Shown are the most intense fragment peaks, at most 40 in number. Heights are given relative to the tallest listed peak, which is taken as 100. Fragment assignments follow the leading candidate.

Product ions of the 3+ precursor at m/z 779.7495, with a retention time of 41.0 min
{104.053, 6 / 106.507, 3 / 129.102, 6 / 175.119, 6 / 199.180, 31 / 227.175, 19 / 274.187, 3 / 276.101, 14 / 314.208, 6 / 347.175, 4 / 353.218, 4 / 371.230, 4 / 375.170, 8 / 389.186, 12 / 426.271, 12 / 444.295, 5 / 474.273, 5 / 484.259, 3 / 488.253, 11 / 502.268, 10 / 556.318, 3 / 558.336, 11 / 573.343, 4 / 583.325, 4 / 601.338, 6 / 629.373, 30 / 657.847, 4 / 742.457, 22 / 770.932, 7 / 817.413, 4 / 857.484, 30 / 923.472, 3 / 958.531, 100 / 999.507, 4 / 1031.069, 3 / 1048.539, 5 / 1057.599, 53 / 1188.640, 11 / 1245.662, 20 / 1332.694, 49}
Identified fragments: {"175.119": "y1 +R", "923.472": "y8", "1048.539": "y19(2+)", "104.053": "imm M"}
Ranked matches:
1. KLVETLAEDMGKVCLKEFGAR: 0.60
Neutral mass: 2336.227 Da
Probably co-isolated: LLSGMVTDIANGIVR, charge 2, m/z 779.94; its peaks: b2 227.175, y2 274.187, b3 314.208, b4 371.230, y4 444.295, b5 502.268, y5 558.336, b6 601.338, y6 629.373, y7 742.457, b8 817.413, y8 857.484, y9 958.531, y10 1057.599, y11 1188.640, y12 1245.662, y13 1332.694

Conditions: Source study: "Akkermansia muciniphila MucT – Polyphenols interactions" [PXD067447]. Derived from Akkermansia muciniphila ATCC BAA-835. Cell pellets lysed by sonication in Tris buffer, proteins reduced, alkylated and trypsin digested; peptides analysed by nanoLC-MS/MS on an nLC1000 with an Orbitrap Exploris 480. Enzymatic digestion was performed using trypsin. Note that the data were acquired on Orbitrap Exploris 480 with HCD fragmentation.